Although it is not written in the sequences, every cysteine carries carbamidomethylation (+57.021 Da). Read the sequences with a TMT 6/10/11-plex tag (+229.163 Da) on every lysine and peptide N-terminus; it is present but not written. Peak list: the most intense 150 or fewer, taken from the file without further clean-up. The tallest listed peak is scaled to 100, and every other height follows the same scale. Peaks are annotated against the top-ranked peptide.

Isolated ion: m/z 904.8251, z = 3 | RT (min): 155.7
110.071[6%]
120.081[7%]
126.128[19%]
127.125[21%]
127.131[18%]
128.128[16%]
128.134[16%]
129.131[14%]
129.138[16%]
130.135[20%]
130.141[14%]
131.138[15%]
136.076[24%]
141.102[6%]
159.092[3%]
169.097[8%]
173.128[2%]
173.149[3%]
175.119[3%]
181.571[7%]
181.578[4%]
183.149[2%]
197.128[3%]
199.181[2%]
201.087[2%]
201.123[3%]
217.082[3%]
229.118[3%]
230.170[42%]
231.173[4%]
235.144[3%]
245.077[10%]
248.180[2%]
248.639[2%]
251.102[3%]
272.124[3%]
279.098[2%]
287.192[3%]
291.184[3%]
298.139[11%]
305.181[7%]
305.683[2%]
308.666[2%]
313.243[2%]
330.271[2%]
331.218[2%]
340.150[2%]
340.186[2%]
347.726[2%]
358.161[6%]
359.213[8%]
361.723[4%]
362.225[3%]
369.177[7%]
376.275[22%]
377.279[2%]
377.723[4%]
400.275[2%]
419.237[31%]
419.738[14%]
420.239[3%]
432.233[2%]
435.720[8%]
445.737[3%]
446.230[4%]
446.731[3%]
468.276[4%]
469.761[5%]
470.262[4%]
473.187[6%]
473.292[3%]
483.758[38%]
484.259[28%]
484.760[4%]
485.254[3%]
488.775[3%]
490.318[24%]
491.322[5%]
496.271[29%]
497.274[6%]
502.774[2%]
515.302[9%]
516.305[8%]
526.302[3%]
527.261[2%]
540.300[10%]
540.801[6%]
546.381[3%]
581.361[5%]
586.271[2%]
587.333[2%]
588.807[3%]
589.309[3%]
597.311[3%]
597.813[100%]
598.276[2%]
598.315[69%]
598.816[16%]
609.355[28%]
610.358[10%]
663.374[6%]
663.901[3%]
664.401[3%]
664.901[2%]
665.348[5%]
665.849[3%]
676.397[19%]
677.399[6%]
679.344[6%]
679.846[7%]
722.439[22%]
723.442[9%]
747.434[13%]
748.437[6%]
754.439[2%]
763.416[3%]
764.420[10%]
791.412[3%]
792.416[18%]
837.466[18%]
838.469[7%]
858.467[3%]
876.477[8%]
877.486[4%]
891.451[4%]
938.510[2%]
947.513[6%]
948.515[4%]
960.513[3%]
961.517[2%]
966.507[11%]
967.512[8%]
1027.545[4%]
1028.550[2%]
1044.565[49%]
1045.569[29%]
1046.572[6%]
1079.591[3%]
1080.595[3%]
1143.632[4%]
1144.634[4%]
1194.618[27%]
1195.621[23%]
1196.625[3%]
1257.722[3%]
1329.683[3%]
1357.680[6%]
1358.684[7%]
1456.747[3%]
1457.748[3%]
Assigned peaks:
y(1) +K 376.275
y(2) +N 490.318
y(3) +W 676.397
y(4) +A 747.434
y(5) +E 876.477
y(6) +A 947.513
y(7) +P 1044.565
y(8) +V 1143.632
y(14)^2 938.510
b(1) +E 359.213
b(2) +H 496.271
b(2)^2 248.639
b(3) +L 609.355
b(3)^2 305.181
b(4) +I 722.439
b(4)^2 361.723
b(5) +D 837.466
b(5)^2 419.237
b(6) +E 966.507
b(6)^2 483.758
b(7) +L 1079.591
b(7)^2 540.300
b(8) +D 1194.618
b(8)^2 597.813
b(9) +Y 1357.680
b(9)^2 679.344
b(10) +V 1456.747
y(2)-17 473.292
y(5)-18 858.467
y(7)-17 1027.545
b(8)-18^2 588.807
a(1) 331.218
a(2) 468.276
a(3) 581.361
a(9) 1329.683
internal-PA-28 141.102
internal-PA 169.097
internal-VP 197.128
internal-AE 201.087
internal-ID-28 201.123
internal-DE-28 217.082
internal-ID 229.118
internal-DE 245.077
internal-DY-28 251.102
internal-AEA 272.124
internal-DY 279.098
internal-PAE 298.139
internal-IDE-18 340.150
internal-IDE 358.161
internal-PAEA 369.177
internal-DELD 473.187
immonium H 110.071
immonium Y 136.076
immonium W 159.092
cleaved tag 230.170
reporter 126.128
reporter 127.125
reporter 127.131
reporter 128.128
reporter 128.134
reporter 129.131
reporter 129.138
reporter 130.135
reporter 130.141
reporter 131.138
cleaved tag M+1 231.173
b(3)^2 M+1 305.683
b(4)^2 M+1 362.225
y(1) M+1 377.279
b(5)^2 M+1 419.738
b(5)^2 M+2 420.239
b(6)^2 M+1 484.259
b(6)^2 M+2 484.760
y(2) M+1 491.322
b(2) M+1 497.274
b(7)^2 M+1 540.801
b(8)-18^2 M+1 589.309
b(8)^2 M+1 598.315
b(8)^2 M+2 598.816
b(3) M+1 610.358
y(3) M+1 677.399
b(9)^2 M+1 679.846
b(4) M+1 723.442
y(4) M+1 748.437
b(5) M+1 838.469
y(5) M+1 877.486
y(6) M+1 948.515
b(6) M+1 967.512
y(7)-17 M+1 1028.550
y(7) M+1 1045.569
y(7) M+2 1046.572
b(7) M+1 1080.595
y(8) M+1 1144.634
b(8) M+1 1195.621
b(8) M+2 1196.625
b(9) M+1 1358.684
b(10) M+1 1457.748
Candidate peptides:
1. EHLIDELDYVLVPAEAWNK | 0.99
PTMs: only the fixed ones | Monoisotopic mass: 2711.4576 Da | Explained intensity: 85% | Backbone bonds with an ion: 18 of 18 | Species: Mus musculus | Precursor neutral mass: 2711.453 Da | Order not fixed by the main ion series: none

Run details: The sample was obtained from Mus musculus. The digest was prepared with trypsin. Spectra were acquired by HCD fragmentation; the instrument was Orbitrap Eclipse.